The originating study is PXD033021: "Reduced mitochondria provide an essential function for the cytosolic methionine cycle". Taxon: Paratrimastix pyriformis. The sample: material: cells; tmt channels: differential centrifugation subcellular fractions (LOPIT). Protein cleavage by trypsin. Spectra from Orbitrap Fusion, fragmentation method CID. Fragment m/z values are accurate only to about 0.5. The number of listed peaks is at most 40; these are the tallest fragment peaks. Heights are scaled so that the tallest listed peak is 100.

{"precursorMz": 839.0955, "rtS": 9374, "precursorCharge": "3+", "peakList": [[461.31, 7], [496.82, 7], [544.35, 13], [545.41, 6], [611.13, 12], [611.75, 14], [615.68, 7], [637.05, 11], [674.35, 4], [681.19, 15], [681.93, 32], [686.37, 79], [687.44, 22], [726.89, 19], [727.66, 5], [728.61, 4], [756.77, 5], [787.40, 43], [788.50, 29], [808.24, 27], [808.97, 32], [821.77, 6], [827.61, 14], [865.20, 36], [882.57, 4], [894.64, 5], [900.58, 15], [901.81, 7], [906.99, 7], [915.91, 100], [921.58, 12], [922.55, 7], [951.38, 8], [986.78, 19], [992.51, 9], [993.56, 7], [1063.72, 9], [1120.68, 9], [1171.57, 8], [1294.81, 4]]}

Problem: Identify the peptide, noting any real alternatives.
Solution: (tmt)-AC(cam)YLALAQTC(cam)AYLTPDLWR (0.99)

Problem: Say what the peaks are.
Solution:
mz,ion
915.91,b14^2
686.37,y5
787.40,y6
865.20,b13^2
808.24,b12^2
687.44,y5 iso1
726.89,b11^2
900.58,y7
611.75,b9^2
921.58,b6
1063.72,y8
992.51,b7
1120.68,b8
1171.57,b18^2
922.55,b6 iso1
461.31,b2
993.56,b7 iso1
496.82,b7^2
1294.81,y10
882.57,y7-H2O

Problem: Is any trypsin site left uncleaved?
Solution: Missed sites: 0.